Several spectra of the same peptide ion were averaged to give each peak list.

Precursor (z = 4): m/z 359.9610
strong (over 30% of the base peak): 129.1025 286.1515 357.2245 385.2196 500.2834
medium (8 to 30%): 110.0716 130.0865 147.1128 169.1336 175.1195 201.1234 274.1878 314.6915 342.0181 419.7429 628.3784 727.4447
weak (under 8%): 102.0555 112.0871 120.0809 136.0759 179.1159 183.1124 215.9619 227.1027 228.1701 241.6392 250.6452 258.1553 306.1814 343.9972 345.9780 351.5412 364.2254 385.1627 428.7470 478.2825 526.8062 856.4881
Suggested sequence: REVPVEVKPEVR
How sure: 99%
Modified residues: none | Calculated mass: 1435.8147 Da | Explained intensity: 65% | Backbone bonds with an ion: 9 of 11 | Protein: Autonomous glycyl radical cofactor (grcA, P68066) | Organism: Escherichia coli | Stretches of unproven order: R1-E2, P9-E10
Marked peaks: 175.1195 y1+, 274.1878 y2+, 500.2834 y4+, 250.6452 y4++, 628.3784 y5+, 314.6915 y5++, 727.4447 y6+, 364.2254 y6++, 856.4881 y7+, 428.7470 y7++, 478.2825 y8++, 526.8062 y9++, 351.5412 y9+++, 286.1515 b2+, 385.2196 b3+, 241.6392 b4++, 306.1814 y5-NH3++, 419.7429 y7-H2O++, 258.1553 a2+, 357.2245 a3+, 227.1027 int. PE, 228.1701 int. VK, 102.0555 imm(E), 112.0871 imm(R-NH3)

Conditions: Species sampled: Escherichia coli. MS2 fragmentation method: HCD.